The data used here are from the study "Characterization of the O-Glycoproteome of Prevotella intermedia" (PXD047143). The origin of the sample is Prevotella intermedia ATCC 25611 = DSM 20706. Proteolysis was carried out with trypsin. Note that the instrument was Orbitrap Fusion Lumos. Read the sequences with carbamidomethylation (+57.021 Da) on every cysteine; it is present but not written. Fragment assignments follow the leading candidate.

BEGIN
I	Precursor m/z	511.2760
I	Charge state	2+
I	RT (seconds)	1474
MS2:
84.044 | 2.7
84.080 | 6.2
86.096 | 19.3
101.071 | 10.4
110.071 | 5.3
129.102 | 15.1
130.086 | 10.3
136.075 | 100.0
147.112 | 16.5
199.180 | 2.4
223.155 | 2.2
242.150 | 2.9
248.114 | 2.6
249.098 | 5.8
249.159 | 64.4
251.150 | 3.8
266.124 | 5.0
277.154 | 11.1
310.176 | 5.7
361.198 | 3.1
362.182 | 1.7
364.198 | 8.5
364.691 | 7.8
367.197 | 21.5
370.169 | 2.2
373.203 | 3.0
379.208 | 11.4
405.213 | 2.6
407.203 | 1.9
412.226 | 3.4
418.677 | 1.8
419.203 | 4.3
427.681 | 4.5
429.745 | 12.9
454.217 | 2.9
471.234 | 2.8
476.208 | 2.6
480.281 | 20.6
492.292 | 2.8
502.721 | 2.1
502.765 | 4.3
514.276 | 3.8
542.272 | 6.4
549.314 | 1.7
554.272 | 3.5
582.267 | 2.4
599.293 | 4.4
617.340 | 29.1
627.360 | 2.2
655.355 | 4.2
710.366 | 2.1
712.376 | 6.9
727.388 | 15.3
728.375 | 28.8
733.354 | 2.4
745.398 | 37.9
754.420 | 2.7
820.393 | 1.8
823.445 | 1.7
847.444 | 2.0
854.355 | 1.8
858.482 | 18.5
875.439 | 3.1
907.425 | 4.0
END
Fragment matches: 147.112 = y1 +K, 310.176 = y2 +Y, 367.197 = y3 +G, 480.281 = y4 +I, 617.340 = y5 +H, 745.398 = y6 +Q, 373.203 = y6²⁺, 858.482 = y7 +L, 429.745 = y7²⁺, 277.154 = b2 +YL, 405.213 = b3 +Q, 542.272 = b4 +H, 655.355 = b5 +I, 712.376 = b6 +G, 875.439 = b7 +Y, 129.102 = y1-H2O, 130.086 = y1-NH3, 728.375 = y6-NH3, 364.691 = y6-NH3²⁺, 249.159 = a2, 514.276 = a4, 627.360 = a5, 847.444 = a7, 502.765 = parent-NH3²⁺, 223.155 = internal HI-CO, 242.150 = internal LQ, 251.150 = internal HI, 266.124 = internal QH, 379.208 = internal LQH, 471.234 = internal HIGY, 492.292 = internal LQHI, 84.044 = immonium Q-NH3, 84.080 = immonium K-NH3, 86.096 = immonium L/I, 101.071 = immonium Q, 110.071 = immonium H, 136.075 = immonium Y
Possible peptides:
- YLQHIGYK (very strong)
PTMs: none
Monoisotopic mass: 1020.5393 Da
Intensity explained: 85%
From protein: Cysteine--tRNA ligase (cysS, A0A2D3LIE1)
Location: 55-62
Residues the ladder does not order: none